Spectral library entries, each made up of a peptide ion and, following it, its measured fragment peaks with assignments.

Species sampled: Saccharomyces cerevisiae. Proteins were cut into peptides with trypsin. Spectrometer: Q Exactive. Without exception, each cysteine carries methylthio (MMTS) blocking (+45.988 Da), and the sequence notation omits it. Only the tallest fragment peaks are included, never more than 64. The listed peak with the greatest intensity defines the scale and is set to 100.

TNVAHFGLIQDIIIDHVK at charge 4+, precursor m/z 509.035
m/z 147.112 | height 11 | ion y1;
m/z 156.077 | height 11;
m/z 175.119 | height 24;
m/z 181.061 | height 9;
m/z 199.180 | height 16 | ion LI-CO internal;
m/z 201.123 | height 27;
m/z 207.112 | height 8;
m/z 209.141 | height 8 | ion HV-CO internal;
m/z 216.098 | height 46 | ion b2;
m/z 227.066 | height 28;
m/z 227.175 | height 9 | ion LI internal;
m/z 230.112 | height 11;
m/z 237.135 | height 16 | ion HV internal;
m/z 242.150 | height 15 | ion y6 3+;
m/z 244.092 | height 36 | ion QD internal;
m/z 253.092 | height 9 | ion DH internal;
m/z 253.130 | height 8 | ion b5-H2O 2+;
m/z 288.203 | height 12;
m/z 316.168 | height 8;
m/z 352.161 | height 12 | ion DHV internal;
m/z 357.176 | height 13 | ion IQD internal;
m/z 366.176 | height 42 | ion IDH internal;
m/z 370.687 | height 28;
m/z 383.194 | height 10;
m/z 383.239 | height 40 | ion y3;
m/z 390.005 | height 8;
m/z 431.237 | height 10;
m/z 435.270 | height 8;
m/z 465.246 | height 31 | ion IDHV internal;
m/z 479.260 | height 12 | ion IIDH internal;
m/z 492.221 | height 10;
m/z 498.265 | height 42 | ion y4;
m/z 522.304 | height 56;
m/z 550.332 | height 12;
m/z 578.327 | height 26;
m/z 593.338 | height 65 | ion y5-H2O;
m/z 611.351 | height 100 | ion y5;
m/z 625.343 | height 13;
m/z 643.314 | height 56;
m/z 724.436 | height 90 | ion y6;
m/z 739.391 | height 14;
m/z 740.387 | height 41;
m/z 741.404 | height 37;
m/z 783.367 | height 9;
m/z 823.410 | height 15 | ion b8-NH3;
m/z 840.430 | height 62 | ion b8;
m/z 841.446 | height 16;
m/z 852.471 | height 11;
m/z 952.538 | height 25 | ion y8;
m/z 953.523 | height 44 | ion b9;
m/z 1198.594 | height 9
Conf.: 0.99